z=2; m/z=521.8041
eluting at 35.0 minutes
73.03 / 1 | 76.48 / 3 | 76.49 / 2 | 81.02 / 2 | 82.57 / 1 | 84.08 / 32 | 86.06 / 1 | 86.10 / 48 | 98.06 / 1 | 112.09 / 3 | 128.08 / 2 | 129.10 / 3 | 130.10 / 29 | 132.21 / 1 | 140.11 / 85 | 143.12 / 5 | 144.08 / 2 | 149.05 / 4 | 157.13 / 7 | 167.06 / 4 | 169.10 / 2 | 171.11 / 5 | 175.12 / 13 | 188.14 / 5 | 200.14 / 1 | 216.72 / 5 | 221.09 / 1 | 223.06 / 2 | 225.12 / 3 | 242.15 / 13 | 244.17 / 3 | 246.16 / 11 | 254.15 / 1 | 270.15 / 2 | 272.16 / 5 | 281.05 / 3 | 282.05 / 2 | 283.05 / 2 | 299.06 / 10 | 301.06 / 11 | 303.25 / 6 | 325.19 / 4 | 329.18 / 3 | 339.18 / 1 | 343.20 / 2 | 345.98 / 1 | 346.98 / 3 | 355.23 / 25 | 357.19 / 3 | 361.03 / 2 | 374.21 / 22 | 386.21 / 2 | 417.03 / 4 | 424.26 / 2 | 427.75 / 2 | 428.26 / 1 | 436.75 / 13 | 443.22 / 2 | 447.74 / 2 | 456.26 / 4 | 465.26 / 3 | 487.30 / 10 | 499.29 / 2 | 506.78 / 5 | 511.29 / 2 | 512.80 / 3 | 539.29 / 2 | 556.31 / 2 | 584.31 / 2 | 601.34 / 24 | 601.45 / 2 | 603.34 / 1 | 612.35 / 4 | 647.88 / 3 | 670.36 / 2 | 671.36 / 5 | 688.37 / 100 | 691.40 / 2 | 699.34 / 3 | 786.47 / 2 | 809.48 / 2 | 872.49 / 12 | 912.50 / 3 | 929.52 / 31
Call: LGK[Propionyl]SNIQAR 90%
PTMs: propionylation on K3; Theoretical neutral mass: 1041.5931 Da; Matched intensity: 57%; Bonds covered: 8 of 8; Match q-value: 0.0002; Observed mass: 1041.594 Da; Stretches of unproven order: none
Labelled peaks: y1 = 175.12; y2 = 246.16; y3 = 374.21; y4 = 487.30; y5 = 601.34; y6 = 688.37; y7 = 872.49; y7²⁺ = 436.75; y8 = 929.52; y8²⁺ = 465.26; b2 = 171.11; b3 = 355.23; b5 = 556.31; y3-NH3 = 357.19; y5-NH3 = 584.31; y6-H2O = 670.36; y7-H2O²⁺ = 427.75; y8-NH3 = 912.50; y8-H2O²⁺ = 456.26; b4-H2O = 424.26; b5-NH3 = 539.29; b5-NH3²⁺ = 270.15; a2 = 143.12; parent-H2O²⁺ = 512.80; int. GK[Propionyl] = 242.15; int. K[Propionyl]S-CO = 244.17; int. K[Propionyl]S-H2O = 254.15; int. K[Propionyl]S = 272.16; int. GK[Propionyl]S = 329.18; int. GK[Propionyl]SN = 443.22; int. K[Propionyl]SNI = 499.29; immonium L/I = 86.10; immonium R-NH3 = 112.09

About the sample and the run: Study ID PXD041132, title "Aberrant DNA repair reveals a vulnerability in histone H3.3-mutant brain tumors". The sample analysed here came from Homo sapiens. The sample: run type: blank. Proteolysis: trypsin. Measured on Q Exactive HF (HCD).